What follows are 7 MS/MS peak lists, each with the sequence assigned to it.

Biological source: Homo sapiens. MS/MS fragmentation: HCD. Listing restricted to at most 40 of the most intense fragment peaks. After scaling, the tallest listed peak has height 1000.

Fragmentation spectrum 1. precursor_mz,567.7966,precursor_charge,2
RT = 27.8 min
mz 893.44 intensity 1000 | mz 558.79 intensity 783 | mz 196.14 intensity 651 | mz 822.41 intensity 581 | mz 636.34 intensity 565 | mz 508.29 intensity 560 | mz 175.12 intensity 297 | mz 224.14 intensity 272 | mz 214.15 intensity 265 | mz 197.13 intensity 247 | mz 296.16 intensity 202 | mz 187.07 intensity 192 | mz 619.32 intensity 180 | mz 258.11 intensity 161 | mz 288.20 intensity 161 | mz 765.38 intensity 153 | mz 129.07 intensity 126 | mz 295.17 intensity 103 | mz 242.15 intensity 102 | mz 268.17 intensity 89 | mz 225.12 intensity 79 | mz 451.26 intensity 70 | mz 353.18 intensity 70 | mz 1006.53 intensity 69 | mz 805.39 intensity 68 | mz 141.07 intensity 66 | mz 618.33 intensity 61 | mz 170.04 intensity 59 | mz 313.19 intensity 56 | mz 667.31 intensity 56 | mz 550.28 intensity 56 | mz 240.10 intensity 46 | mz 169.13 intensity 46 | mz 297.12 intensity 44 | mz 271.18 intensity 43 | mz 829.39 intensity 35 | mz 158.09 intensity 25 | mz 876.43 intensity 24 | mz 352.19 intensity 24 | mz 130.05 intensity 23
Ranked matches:
- QLAGEQGYIR (high)
Chemical formula: C49H79N15O16
Backbone bonds with an ion: 9 of 9
Interpreted peaks: 129.07 (internal AG), 158.09 (y1-NH3), 175.12 (y1), 187.07 (internal GE), 214.15 (a2), 224.14 (b2-H2O), 225.12 (b2-NH3), 240.10 (internal EQ-H2O), 242.15 (b2), 258.11 (internal EQ), 271.18 (y2-NH3), 288.20 (y2), 295.17 (b3-H2O), 296.16 (b3-NH3), 313.19 (b3), 352.19 (b4-H2O), 353.18 (b4-NH3), 451.26 (y3), 508.29 (y4), 558.79 (parent-H2O 2+), 619.32 (y5-NH3), 636.34 (y5), 667.31 (b7-NH3), 765.38 (y6), 805.39 (y7-NH3), 822.41 (y7), 893.44 (y8), 1006.53 (y9)

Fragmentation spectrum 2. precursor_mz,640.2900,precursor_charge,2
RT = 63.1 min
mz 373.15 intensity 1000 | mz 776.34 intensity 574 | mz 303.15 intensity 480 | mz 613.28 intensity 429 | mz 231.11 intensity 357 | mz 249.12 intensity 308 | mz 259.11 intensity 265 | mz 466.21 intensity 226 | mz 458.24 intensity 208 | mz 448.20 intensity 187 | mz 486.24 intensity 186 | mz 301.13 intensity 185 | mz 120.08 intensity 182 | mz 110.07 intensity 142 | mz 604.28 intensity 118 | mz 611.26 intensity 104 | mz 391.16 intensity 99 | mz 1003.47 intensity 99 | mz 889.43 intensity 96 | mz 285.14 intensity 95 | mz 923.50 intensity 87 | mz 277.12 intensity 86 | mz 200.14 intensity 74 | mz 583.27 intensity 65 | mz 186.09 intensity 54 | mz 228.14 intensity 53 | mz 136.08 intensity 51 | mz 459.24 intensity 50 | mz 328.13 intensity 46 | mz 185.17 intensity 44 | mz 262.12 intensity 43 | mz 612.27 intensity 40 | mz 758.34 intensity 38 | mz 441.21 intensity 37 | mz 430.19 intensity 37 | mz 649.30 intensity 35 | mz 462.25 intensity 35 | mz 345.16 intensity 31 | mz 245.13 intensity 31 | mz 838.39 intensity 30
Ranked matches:
- EFNLYFYHF (fairly high)
Chemical formula: C66H78N12O15
Backbone bonds with an ion: 6 of 8
Interpreted peaks: 110.07 (imm(H)), 120.08 (imm(F)), 136.08 (imm(Y)), 200.14 (internal NL-CO), 228.14 (internal NL), 249.12 (a2), 259.11 (b2-H2O), 262.12 (internal FN), 277.12 (b2), 285.14 (y2-H2O), 301.13 (internal YH), 303.15 (y2), 373.15 (b3-H2O), 391.16 (b3), 448.20 (y3-H2O), 466.21 (y3), 486.24 (b4-H2O), 611.26 (internal YFYH), 613.28 (y4), 649.30 (b5-H2O), 776.34 (y5), 889.43 (y6), 1003.47 (y7)

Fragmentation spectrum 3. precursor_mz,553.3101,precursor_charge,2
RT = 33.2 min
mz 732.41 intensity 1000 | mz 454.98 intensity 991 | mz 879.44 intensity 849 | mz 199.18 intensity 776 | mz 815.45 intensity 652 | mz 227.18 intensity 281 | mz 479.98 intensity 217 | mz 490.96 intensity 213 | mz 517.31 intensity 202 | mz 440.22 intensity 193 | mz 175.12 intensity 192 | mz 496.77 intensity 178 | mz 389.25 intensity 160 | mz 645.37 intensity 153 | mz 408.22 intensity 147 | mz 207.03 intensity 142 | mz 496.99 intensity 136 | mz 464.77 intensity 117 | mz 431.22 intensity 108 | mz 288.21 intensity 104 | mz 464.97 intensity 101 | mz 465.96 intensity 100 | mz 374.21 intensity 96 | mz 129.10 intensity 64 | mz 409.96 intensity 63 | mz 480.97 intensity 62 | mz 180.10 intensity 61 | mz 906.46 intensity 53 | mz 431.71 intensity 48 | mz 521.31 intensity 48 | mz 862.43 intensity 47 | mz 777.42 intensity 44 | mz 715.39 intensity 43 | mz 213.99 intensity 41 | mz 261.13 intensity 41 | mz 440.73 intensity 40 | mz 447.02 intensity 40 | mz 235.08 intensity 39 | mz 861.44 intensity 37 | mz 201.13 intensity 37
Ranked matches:
- LLM[+15.9949]SQQTLR (high)
Chemical formula: C46H84N14O15S
Backbone bonds with an ion: 8 of 8
Interpreted peaks: 175.12 (y1), 199.18 (a2), 227.18 (b2), 235.08 (internal M[+15.9949]S), 261.13 (internal LM[+15.9949]), 288.21 (y2), 374.21 (b3), 389.25 (y3), 408.22 (y7-CH4SO 2+), 431.22 (y7-H2O 2+), 431.71 (y7-NH3 2+), 440.22 (y7 2+), 464.77 (y8-CH4SO 2+), 496.77 (y8 2+), 517.31 (y4), 521.31 (parent-CH4SO 2+), 645.37 (y5), 732.41 (y6), 815.45 (y7-CH4SO), 861.44 (y7-H2O), 879.44 (y7)

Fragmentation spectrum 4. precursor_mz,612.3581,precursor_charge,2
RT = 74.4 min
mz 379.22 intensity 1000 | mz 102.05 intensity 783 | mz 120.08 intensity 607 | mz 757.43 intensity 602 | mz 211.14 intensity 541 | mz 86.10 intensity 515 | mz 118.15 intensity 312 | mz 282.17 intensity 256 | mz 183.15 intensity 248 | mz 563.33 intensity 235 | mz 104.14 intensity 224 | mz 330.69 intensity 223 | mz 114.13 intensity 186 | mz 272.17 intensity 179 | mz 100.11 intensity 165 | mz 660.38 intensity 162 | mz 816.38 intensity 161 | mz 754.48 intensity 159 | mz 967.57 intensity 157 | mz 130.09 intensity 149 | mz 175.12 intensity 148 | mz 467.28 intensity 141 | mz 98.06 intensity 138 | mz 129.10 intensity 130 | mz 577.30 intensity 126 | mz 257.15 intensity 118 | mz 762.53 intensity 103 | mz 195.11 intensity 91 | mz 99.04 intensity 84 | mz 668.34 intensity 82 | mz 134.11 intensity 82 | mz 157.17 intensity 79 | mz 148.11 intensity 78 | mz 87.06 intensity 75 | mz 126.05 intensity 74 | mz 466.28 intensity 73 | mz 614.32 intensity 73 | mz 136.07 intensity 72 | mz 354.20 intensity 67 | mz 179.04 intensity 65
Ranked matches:
- [+43.0058]-RGPLPPPPPPR (fairly high)
Chemical formula: C56H90N18O13
Backbone bonds with an ion: 7 of 10
Interpreted peaks: 86.10 (imm(L/I)), 175.12 (y1), 183.15 (internal PL-CO), 195.11 (internal PP), 211.14 (internal PL), 272.17 (y2), 282.17 (y5 2+), 330.69 (y6 2+), 379.22 (y7 2+), 466.28 (y4), 563.33 (y5), 660.38 (y6), 757.43 (y7), 967.57 (y9)

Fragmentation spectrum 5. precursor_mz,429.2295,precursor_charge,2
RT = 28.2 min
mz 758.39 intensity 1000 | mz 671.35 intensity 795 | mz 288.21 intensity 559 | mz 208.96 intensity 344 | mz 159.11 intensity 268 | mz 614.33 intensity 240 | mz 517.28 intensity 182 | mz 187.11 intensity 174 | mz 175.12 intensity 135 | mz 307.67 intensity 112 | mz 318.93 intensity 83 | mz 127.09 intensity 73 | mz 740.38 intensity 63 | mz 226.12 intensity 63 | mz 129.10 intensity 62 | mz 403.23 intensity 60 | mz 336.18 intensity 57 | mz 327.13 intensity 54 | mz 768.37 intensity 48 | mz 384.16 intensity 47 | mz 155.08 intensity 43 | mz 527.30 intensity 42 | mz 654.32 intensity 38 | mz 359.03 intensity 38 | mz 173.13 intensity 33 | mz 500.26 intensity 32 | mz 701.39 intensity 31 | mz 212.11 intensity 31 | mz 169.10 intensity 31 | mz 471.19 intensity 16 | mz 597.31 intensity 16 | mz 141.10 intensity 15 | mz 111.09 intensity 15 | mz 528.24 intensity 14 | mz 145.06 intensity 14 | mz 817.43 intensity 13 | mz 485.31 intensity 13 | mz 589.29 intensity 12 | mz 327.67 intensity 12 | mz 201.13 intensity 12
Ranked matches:
- VSGPNDLR (high)
Chemical formula: C35H60N12O13
Backbone bonds with an ion: 7 of 7
Interpreted peaks: 127.09 (internal GP-CO), 145.06 (internal SG), 155.08 (internal GP), 159.11 (a2), 169.10 (b2-H2O), 175.12 (y1), 187.11 (b2), 212.11 (internal PN), 226.12 (b3-H2O), 288.21 (y2), 307.67 (y5 2+), 327.13 (internal PND), 327.67 (y6-NH3 2+), 336.18 (y6 2+), 384.16 (internal GPND), 403.23 (y3), 500.26 (y4-NH3), 517.28 (y4), 597.31 (y5-NH3), 614.33 (y5), 654.32 (y6-NH3), 671.35 (y6), 740.38 (y7-H2O), 758.39 (y7)

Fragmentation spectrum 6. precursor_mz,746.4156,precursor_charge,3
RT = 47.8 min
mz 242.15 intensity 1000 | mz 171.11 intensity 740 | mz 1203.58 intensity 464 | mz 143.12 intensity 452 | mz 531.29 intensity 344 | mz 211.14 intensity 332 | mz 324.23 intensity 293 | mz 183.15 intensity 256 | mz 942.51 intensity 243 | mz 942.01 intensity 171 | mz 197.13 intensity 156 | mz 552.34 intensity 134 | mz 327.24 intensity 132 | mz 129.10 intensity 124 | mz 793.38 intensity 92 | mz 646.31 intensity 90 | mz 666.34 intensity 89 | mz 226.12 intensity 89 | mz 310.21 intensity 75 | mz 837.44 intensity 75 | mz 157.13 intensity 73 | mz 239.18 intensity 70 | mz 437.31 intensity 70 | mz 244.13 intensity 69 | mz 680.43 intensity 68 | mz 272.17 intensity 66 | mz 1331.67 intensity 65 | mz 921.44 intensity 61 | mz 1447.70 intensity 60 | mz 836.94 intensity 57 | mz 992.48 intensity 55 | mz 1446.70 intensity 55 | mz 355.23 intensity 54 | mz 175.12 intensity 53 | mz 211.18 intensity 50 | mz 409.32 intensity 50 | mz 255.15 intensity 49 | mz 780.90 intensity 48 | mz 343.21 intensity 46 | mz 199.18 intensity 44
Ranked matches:
- AVALPLLLDKPNAQFDSTAPR (high)
Chemical formula: C101H165N27O30
Backbone bonds with an ion: 15 of 20
Interpreted peaks: 143.12 (a2), 171.11 (b2), 175.12 (y1), 183.15 (internal LP-CO), 211.14 (internal LP), 242.15 (b3), 244.13 (internal DK), 255.15 (y2-NH3), 272.17 (y2), 324.23 (internal LPL), 327.24 (a4), 343.21 (y3), 355.23 (b4), 437.31 (internal LPLL), 531.29 (y5), 552.34 (internal PLLLD), 646.31 (y6), 666.34 (y12 2+), 680.43 (internal PLLLDK), 793.38 (y7), 836.94 (y15 2+), 837.44 (y15 2+ M+1), 921.44 (y8), 942.01 (y17 2+), 942.51 (y17 2+ M+1), 992.48 (y9), 1203.58 (y11), 1331.67 (y12), 1446.70 (y13), 1447.70 (y13 M+1)

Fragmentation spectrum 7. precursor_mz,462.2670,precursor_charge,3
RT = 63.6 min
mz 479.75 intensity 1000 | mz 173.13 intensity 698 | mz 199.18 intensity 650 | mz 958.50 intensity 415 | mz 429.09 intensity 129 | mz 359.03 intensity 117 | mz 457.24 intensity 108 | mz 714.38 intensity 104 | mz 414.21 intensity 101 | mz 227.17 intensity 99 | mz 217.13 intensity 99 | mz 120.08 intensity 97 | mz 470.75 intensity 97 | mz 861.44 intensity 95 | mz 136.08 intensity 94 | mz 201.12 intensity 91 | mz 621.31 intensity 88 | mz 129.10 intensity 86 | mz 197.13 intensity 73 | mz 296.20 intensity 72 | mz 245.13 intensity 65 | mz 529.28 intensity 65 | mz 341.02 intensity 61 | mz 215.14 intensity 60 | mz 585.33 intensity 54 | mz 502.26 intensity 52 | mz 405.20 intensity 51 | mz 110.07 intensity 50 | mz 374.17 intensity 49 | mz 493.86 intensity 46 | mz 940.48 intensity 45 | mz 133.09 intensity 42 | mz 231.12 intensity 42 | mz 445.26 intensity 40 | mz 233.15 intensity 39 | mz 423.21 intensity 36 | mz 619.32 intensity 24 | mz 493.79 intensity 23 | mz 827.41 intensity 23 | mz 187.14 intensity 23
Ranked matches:
- LLTVPFEKHSTL (high)
Chemical formula: C65H105N15O18
Backbone bonds with an ion: 8 of 11
Interpreted peaks: 110.07 (imm(H)), 120.08 (imm(F)), 173.13 (internal TV-CO), 197.13 (internal VP), 199.18 (a2), 201.12 (internal TV), 215.14 (y2-H2O), 217.13 (internal PF-CO), 227.17 (b2), 233.15 (y2), 245.13 (internal PF), 374.17 (internal PFE), 457.24 (y4), 470.75 (y8-H2O 2+), 479.75 (y8 2+), 502.26 (internal PFEK), 529.28 (y9 2+), 585.33 (y5), 714.38 (y6), 861.44 (y7), 940.48 (y8-H2O), 958.50 (y8)